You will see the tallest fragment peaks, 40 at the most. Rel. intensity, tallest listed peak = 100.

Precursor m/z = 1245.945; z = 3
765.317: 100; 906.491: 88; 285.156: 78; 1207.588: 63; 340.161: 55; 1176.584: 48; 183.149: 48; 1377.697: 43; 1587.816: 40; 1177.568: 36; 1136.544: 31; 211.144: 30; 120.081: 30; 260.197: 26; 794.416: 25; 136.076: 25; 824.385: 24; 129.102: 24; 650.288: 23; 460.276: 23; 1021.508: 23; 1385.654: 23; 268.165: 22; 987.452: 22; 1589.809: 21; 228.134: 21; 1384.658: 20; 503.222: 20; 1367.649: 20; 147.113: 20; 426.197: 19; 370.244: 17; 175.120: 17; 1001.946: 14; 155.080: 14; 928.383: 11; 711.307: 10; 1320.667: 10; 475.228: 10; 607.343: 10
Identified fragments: 120.08 (imm(F)), 129.10 (y1-H2O), 136.08 (imm(Y)), 147.11 (y1), 155.08 (PG internal), 183.15 (LP-CO internal), 211.14 (LP internal), 228.13 (b2), 260.20 (y2), 268.17 (GLP internal), 285.16 (b3), 340.16 (PGGQ internal), 426.20 (PGVGD internal), 460.28 (y4), 503.22 (PGGQY internal), 607.34 (y5), 650.29 (PGGQYF internal), 794.42 (y15^2), 906.49 (y8), 1021.51 (y9), 1136.54 (y10), 1176.58 (y22^2), 1207.59 (y11), 1320.67 (y12), 1367.65 (b14-NH3), 1377.70 (y13), 1587.82 (y15)
Best hit: INGLPGVGDGNNLYPGGQYFDPLGLADDPTTFAELK
How sure: 90%
Competing matches: none
Modifications: none
Calculated monoisotopic mass: 3734.8104 Da
Share of listed intensity explained: 73%
Protein: Chlorophyll a-b binding protein, chloroplastic (LOC104223513, A0A1U7WF45)
Position in protein: 172-207
Precursor neutral mass: 3734.813 Da
Residues the ladder does not order: I1-N2, L4-Y14, P15-D21, P22-L23, P29-T31, A33-E34

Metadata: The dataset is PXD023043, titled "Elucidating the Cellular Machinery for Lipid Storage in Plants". Origin (species): Nicotiana benthamiana. The study searches for proteins that interact with lipid droplet biogenesis factors in plants. GFP-tagged Arabidopsis LDIP and SEIPIN1 (with or without co-expressed LEC2) or free GFP were transiently expressed in Nicotiana benthamiana leaves and captured on GFP-Trap beads, and co-purified proteins were identified by mass spectrometry. Sample conditions: material: leaf GFP affinity capture eluate; extract: GFP-Trap pull-down, in-gel trypsin digest. The proteins underwent trypsin digestion. The instrument in this experiment was Q Exactive.